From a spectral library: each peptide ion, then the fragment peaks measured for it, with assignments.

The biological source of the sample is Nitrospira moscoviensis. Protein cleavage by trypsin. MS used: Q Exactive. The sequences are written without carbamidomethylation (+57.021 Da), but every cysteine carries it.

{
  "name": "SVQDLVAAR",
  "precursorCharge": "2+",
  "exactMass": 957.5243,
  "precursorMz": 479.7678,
  "mz": [70.066,72.081,72.187,72.191,74.061,84.045,84.081,85.011,86.097,87.056,92.017,101.071,102.055,104.053,110.071,112.075,112.087,114.091,115.087,120.081,129.102,130.086,136.075,141.102,147.112,158.092,159.112,175.118,176.019,186.123,187.107,194.030,198.086,204.134,211.107,212.040,216.134,226.081,227.066,228.133,234.143,244.092,246.155,249.158,252.071,276.164,300.165,315.165,317.192,328.185,331.158,340.149,348.186,357.175,377.712,411.219,416.259,511.251,529.344,624.331,644.370,754.411,755.401,772.429],
  "intensity": [15,31,2,3,2,15,14,13,63,7,25,30,5,9,4,2,2,6,3,5,19,6,13,2,7,4,100,19,29,2,18,27,2,5,3,4,2,4,3,3,5,11,5,2,8,2,3,3,25,3,2,3,4,6,21,2,20,5,22,3,22,2,8,24],
  "annotation": ["","V immonium","","","","Q-17 immonium","","","L/I immonium","","","Q immonium","","","","","R-17 immonium","","","","","","","","","y1-17","a2","y1","","","b2","","","","","","","","","internal-VQ","","internal-QD","y2","","","","y3-17","b3","y3","internal-DLV","","","","internal-QDL","y7-18(2+)","","y4","","y5","b6-18","y6","y7-18","y7-17","y7"]
}
Conf.: 99%

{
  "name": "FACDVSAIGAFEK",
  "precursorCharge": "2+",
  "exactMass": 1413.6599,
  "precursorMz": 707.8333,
  "mz": [102.055,103.229,110.071,113.059,120.080,121.770,123.155,124.648,129.102,133.042,136.076,141.065,143.117,147.112,157.133,158.092,159.076,164.679,175.118,183.112,185.128,185.164,191.117,201.122,212.101,213.158,219.111,240.134,256.089,276.064,285.154,301.051,317.216,347.099,379.137,389.124,423.220,428.242,516.310,551.278,614.201,624.820,629.393,664.358,701.354,728.458,735.394,822.426,841.533,900.436,1019.487,1036.526,1037.499,1196.528,1229.657],
  "intensity": [18,8,38,9,100,9,9,8,35,51,8,13,17,13,88,19,10,10,43,10,17,39,41,12,10,20,30,16,10,31,11,11,12,17,12,12,14,12,19,40,11,10,28,15,16,28,17,36,20,30,10,16,11,14,17],
  "annotation": ["E immonium","","","","F immonium","","","","y1-18","C(cam) immonium","","","","y1","","","","","","","","","a2","","","","b2","","","","","","","internal-ACD","b3","","y3","","","y5","","","","y6","","","y7","y8","","","y10-17","y10","","y11",""]
}
Conf.: 99%

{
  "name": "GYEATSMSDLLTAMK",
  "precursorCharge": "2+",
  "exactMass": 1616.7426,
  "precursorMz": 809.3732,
  "mz": [111.947,115.086,120.080,129.065,129.102,130.064,130.085,136.066,136.075,138.302,143.117,147.112,155.080,158.092,159.090,171.111,173.090,175.119,181.110,183.147,185.090,185.127,185.164,186.087,187.070,193.096,197.127,199.107,201.086,201.122,215.138,221.091,221.834,221.853,226.118,227.174,229.117,235.143,240.095,240.134,255.145,258.107,268.163,278.113,278.150,284.122,286.149,349.189,364.145,419.159,448.207,450.238,701.402,836.154,878.457,1020.549,1073.597,1096.539,1245.658,1246.693],
  "intensity": [6,6,27,8,35,15,15,7,83,5,8,27,11,7,17,9,17,35,6,9,9,7,10,9,8,100,9,7,9,26,7,50,9,7,21,6,45,8,8,8,8,7,6,13,10,9,6,11,9,8,6,27,8,8,23,12,8,14,24,14],
  "annotation": ["","","","","y1-18","","y1-17","","Y immonium","","","y1","","","","","","","","","","","","","","a2","","","","","","b2","","","","","","","","","","","","","y2","","","y3","","","","y4","","","y8","","","y10","",""]
}
Conf.: 99%

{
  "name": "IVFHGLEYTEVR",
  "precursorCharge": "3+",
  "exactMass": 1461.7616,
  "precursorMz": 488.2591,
  "mz": [102.055,110.071,116.071,119.049,120.080,136.075,138.065,142.097,143.117,158.092,166.060,171.112,175.118,185.164,195.087,199.180,203.102,212.116,213.159,219.148,231.096,247.107,257.138,257.161,268.106,269.180,274.186,285.133,290.160,308.170,320.200,342.154,366.191,370.151,384.200,385.215,403.228,427.244,437.214,441.223,455.237,469.218,497.284,501.313,504.275,526.310,543.270,552.274,554.305,584.280,599.281,608.290,639.391,649.323,657.404,667.330,683.348,778.368,796.383,830.353,909.461,948.471,966.483,1103.540],
  "intensity": [15,100,5,5,21,98,5,6,6,11,17,5,45,71,25,8,4,11,15,9,9,5,24,10,22,4,98,66,8,9,14,21,7,6,17,5,31,7,13,8,7,4,4,4,57,8,11,47,18,12,4,20,4,4,7,39,9,7,26,5,17,13,84,9],
  "annotation": ["E immonium","H immonium","","","F immonium","Y immonium","","","internal-GL-28","y1-17","","internal-GL","y1","a2","internal-HG","","internal-TE-28","","b2","","internal-TE","","internal-FH-28","y2-17","","","y2","internal-FH","","internal-HGL","","internal-FHG","","","internal-VFH","y3-18","y3","","internal-HGLE","internal-VFHG","y7(2+)","","b4","","y4","a5","y9-18(2+)","y9(2+)","b5","","","","","y5-18","","","","y6-18","y6","","y7","y8-18","y8","y9"]
}
Conf.: 99%